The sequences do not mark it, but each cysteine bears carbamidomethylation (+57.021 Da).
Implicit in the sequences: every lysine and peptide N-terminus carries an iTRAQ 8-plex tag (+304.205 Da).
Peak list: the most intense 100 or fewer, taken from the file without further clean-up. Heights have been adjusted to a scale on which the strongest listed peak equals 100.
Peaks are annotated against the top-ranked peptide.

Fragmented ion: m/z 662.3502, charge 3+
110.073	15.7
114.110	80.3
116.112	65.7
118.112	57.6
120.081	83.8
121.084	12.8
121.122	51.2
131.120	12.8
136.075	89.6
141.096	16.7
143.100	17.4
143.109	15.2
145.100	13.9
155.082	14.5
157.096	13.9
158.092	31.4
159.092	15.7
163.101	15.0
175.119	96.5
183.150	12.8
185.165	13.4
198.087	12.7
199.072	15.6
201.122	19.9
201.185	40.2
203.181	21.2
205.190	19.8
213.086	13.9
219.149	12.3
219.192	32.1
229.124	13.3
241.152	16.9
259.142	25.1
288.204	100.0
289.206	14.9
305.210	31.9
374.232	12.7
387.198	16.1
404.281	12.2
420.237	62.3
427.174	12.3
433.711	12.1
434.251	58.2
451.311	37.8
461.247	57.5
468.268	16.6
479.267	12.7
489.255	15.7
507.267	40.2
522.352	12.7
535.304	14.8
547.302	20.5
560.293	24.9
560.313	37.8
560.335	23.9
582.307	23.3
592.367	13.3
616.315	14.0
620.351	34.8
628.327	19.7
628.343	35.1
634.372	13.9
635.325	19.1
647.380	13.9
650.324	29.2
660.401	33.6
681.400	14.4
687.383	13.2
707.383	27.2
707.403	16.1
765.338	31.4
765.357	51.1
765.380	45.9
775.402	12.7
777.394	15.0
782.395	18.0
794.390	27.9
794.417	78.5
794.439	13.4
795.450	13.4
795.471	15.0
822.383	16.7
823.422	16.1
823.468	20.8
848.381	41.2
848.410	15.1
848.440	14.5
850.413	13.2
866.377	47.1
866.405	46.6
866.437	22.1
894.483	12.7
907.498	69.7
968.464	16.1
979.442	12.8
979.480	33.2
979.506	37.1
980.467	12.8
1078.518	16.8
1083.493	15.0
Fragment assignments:
* 175.119 = y1
* 288.204 = y2
* 560.313 = y5
* 707.383 = y6
* 794.417 = y7
* 434.251 = b1
* 634.372 = b3
* 158.092 = y1-NH3
* 777.394 = y7-NH3
* 305.210 = intact tag
* 114.110 = tag reporter
* 116.112 = tag reporter
* 118.112 = tag reporter
* 121.122 = tag reporter
* 289.206 = y2 isotope
Assignment: ESIGSELGNSFASNIR
Est. probability: 90%
Mods: only the fixed ones | Mass error: +6.0 ppm | Cleavages seen: 7 of 15 | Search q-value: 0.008 | Source protein: TRASH domain-containing protein (ZMYM4, A0ABI7ZIF3) | Location: 234-249 | Order not fixed by the main ion series: S2-I3, G4-N9, A12-N14

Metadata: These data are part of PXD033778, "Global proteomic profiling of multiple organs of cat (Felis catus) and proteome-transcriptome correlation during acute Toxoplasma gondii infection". The sample originates from Felis catus. Conditions of this sample: time: 7 days post-infection. Protease: trypsin. Tandem mass spectra were obtained on TripleTOF 5600.